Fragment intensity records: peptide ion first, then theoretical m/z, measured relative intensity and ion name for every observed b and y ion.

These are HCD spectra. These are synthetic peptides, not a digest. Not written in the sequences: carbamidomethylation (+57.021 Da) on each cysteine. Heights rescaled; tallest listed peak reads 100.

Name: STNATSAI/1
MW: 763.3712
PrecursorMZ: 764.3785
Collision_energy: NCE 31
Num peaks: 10
189.087 16 b2
203.139 17 y2
290.171 7 y3
303.130 62 b3
374.167 100 b4
391.219 13 y4
475.215 53 b5
562.247 21 b6
576.299 6 y6
633.284 25 b7

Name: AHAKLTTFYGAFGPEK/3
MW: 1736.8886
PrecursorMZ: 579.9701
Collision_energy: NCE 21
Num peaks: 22
147.113 2 y1
209.103 26 b2
362.211 8 b7²⁺
373.208 2 y3
430.230 17 y4
434.714 25 y8²⁺
435.745 38 b8²⁺
517.277 54 b9²⁺
545.788 8 b10²⁺
577.298 30 y5
581.306 19 b11²⁺
622.367 3 b6
648.335 16 y6
654.840 8 b12²⁺
705.357 100 y7
723.415 6 b7
729.885 2 y13²⁺
765.404 47 y14²⁺
796.399 7 b15²⁺
868.420 59 y8
870.483 23 b8
1015.488 11 y9

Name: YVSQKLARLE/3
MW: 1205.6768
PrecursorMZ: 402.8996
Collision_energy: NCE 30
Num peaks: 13
148.060 23 y1
261.145 4 y2
263.139 11 b2
365.235 24 y6²⁺
417.246 12 y3
472.780 69 y8²⁺
473.777 7 b8²⁺
488.283 67 y4
522.314 38 y9²⁺
601.367 100 y5
729.462 61 y6
857.520 6 y7
944.552 6 y8

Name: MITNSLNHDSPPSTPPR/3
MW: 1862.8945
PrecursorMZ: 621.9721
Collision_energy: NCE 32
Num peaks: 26
175.119 8 y1
245.132 27 b2
272.172 5 y2
327.682 7 y6²⁺
346.180 5 b3
369.224 32 y3
376.208 30 y7²⁺
460.222 1 b4
470.272 7 y4
545.767 10 y10²⁺
547.254 1 b5
557.304 11 y5
602.789 9 y11²⁺
654.357 44 y6
659.331 5 y12²⁺
702.847 16 y13²⁺
751.410 41 y7
759.868 16 y14²⁺
810.392 100 y15²⁺
838.442 32 y8
866.934 16 y16²⁺
953.469 20 y9
1026.467 2 b9
1090.528 11 y10
1113.499 7 b10
1204.571 8 y11

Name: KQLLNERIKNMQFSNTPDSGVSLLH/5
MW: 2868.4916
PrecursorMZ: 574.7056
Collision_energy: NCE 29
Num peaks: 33
156.077 100 y1
235.142 3 y4²⁺
257.161 1 b2
269.161 27 y2
284.676 7 y5²⁺
313.187 2 y6²⁺
356.703 6 y7²⁺
370.245 2 b3
382.245 8 y3
441.761 2 b7²⁺
462.743 22 y9²⁺
469.277 78 y4
483.329 2 b4
499.617 2 b12³⁺
548.640 2 b13³⁺
568.345 14 y5
570.288 4 y11²⁺
577.651 4 b14³⁺
615.665 20 b15³⁺
625.367 23 y6
649.347 22 b16³⁺
684.893 3 b11²⁺
687.338 2 y13²⁺
712.399 17 y7
720.041 14 b18³⁺
748.922 5 b12²⁺
768.058 5 b20³⁺
822.456 4 b13²⁺
827.426 12 y8
865.972 3 b14²⁺
922.994 6 b15²⁺
924.479 6 y9
973.517 9 b16²⁺

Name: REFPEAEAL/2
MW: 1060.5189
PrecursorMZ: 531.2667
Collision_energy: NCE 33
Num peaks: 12
132.102 36 y1
203.139 29 y2
265.640 3 b4²⁺
286.151 3 b2
330.161 5 b5²⁺
365.680 4 b6²⁺
430.201 2 b7²⁺
433.219 15 b3
659.315 52 b5
730.352 52 b6
859.394 100 b7
930.432 26 b8

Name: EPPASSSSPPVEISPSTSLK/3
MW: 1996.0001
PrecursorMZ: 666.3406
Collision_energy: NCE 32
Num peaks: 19
147.113 40 y1
227.103 15 b2
260.197 11 y2
316.684 21 y6²⁺
347.229 8 y3
395.193 19 b4
535.309 7 y5
627.851 30 y12²⁺
632.361 100 y6
671.367 12 y13²⁺
719.393 66 y7
743.321 45 b8
832.477 44 y8
840.373 7 b9
961.520 46 y9
1036.495 16 b11
1060.589 14 y10
1157.641 37 y11
1165.537 30 b12